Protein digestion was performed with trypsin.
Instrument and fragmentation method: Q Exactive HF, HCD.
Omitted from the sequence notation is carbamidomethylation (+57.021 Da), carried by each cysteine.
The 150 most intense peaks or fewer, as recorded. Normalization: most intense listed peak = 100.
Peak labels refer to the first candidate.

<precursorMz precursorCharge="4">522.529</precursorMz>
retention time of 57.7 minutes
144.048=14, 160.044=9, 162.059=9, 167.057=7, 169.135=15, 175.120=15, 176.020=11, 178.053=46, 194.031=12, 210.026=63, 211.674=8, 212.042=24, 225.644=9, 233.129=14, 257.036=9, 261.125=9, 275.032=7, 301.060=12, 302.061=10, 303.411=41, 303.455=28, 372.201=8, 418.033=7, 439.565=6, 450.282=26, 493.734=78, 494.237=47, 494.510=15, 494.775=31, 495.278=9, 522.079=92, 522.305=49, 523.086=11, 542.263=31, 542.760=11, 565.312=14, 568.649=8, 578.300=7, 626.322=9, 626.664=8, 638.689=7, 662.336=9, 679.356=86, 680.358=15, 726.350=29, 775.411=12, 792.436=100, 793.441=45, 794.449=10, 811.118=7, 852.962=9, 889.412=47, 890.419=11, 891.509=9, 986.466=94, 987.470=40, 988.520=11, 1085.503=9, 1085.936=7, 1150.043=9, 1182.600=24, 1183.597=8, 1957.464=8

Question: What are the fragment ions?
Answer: y1 175.120, y3^2 225.644, y3 450.282, y8^2 494.775, y8^2 M+1 495.278, y4 565.312, y15^3 626.322, y5-NH3 662.336, y5 679.356, y5 M+1 680.358, y6-NH3 775.411, y6 792.436, y6 M+1 793.441, y6 M+2 794.449, y7 891.509

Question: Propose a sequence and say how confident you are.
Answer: IPYVRPEEDPVLNDFKR (secure)

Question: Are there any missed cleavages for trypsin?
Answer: No cut occurred after K16, so the count is 1.

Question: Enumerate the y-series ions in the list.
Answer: y1, y3, y4, y5, y6, y7, y8 and y15.

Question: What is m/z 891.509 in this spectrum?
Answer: The m/z 891.509 peak is y7, meaning the last 7 residues (VLNDFKR), charge 1+.

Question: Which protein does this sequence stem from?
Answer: Uncharacterized protein (Dvir\GJ10510, B4M5U9), residues 104 to 120.